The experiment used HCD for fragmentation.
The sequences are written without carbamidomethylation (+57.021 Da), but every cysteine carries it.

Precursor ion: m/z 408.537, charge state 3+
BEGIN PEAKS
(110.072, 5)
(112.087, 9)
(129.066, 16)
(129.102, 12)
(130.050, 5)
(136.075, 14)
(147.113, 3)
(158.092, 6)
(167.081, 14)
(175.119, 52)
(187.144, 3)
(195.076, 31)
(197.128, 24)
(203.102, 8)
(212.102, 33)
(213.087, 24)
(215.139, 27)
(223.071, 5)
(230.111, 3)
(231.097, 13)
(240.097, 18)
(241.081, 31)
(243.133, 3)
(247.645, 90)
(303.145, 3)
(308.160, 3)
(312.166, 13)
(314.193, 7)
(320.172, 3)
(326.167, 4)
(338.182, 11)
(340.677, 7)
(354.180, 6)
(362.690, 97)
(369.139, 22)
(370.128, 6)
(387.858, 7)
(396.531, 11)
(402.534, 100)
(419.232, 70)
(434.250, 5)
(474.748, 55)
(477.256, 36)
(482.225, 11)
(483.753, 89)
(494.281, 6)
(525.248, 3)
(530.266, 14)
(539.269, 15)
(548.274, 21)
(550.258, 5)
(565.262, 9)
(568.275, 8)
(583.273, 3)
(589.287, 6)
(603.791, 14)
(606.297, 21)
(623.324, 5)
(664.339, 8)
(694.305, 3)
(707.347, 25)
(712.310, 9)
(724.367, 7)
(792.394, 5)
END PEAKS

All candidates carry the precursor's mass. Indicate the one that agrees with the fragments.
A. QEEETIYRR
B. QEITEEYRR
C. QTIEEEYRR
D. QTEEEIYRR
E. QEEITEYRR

Choice E (QEEITEYRR). Matching the b and y ions to the spectrum gives 7 for A, 8 for B, 8 for C, 6 for D and 11 for E.

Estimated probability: 99%
Identified fragments: 402.534 = p-18^3; 362.690 = y5^2; 247.645 = y3^2; 483.753 = y7^2; 419.232 = y6^2; 474.748 = y7-18^2; 175.119 = y1; 477.256 = y3-17; 241.081 = b2-17; 215.139 = internal IT; 707.347 = y5-17; 213.087 = internal TE-18; 197.128 = internal IT-18; 369.139 = b3-18; 606.297 = y4-17; 548.274 = y8^2; 240.097 = b2-18; 539.269 = y8-18^2; 136.075 = imm. Y; 312.166 = y4^2; 231.097 = internal TE; 482.225 = b4-18; 112.087 = imm. R-17; 712.310 = b6-18; 203.102 = internal TE-28; 314.193 = y2-17; 724.367 = y5; 354.180 = y5-17^2; 370.128 = b3-17; 494.281 = y3; 158.092 = y1-17; 550.258 = internal TEYR; 623.324 = y4; 525.248 = b8^2; 187.144 = internal IT-28; 320.172 = internal YR; 243.133 = internal EI; 583.273 = b5-18; 230.111 = a2